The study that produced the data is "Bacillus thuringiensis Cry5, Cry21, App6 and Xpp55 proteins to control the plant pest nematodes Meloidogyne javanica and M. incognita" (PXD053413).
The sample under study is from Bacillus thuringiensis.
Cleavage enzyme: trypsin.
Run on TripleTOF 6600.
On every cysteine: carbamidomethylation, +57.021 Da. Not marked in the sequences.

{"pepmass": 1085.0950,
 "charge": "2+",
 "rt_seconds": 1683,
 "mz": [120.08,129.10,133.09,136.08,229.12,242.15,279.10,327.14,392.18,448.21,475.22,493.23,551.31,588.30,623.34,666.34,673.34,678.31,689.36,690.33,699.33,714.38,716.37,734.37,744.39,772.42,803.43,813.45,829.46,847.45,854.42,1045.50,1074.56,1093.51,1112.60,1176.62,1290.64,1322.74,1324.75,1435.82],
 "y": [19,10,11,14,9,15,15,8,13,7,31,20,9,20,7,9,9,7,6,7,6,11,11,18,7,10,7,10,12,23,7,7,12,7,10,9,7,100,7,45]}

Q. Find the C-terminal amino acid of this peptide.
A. Lysine, i.e. K.

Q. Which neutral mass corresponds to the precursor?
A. 2168.175 Da. Working: subtract the proton mass 1.00728 from the m/z, then multiply by 2.

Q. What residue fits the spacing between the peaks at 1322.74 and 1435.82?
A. The match is leucine or isoleucine (L/I): gap 113.08, residue mass 113.08.

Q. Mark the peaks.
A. 551.31 -> y4; 714.38 -> y5 +Y; 813.45 -> y6 +V; 1112.60 -> y9 +GEL; 1322.74 -> y11 +PL; 1435.82 -> y12 +L; 279.10 -> b2 +DY; 392.18 -> b3 +L; 493.23 -> b4 +T; 734.37 -> b6 +LQ; 847.45 -> b7 +L; 129.10 -> y1-H2O; 475.22 -> b4-H2O; 588.30 -> b5-H2O; 242.15 -> internal LQ; 136.08 -> Imm-Y

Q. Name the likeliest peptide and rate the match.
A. DYLTLQLPLGELVYYQLK (prob. 0.99)

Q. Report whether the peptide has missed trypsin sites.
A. It has none.

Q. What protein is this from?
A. Spore coat protein (CN398_21310, A0A9X6Z3L0), residues 38 to 55; the same sequence is also encoded elsewhere (other genes: 6).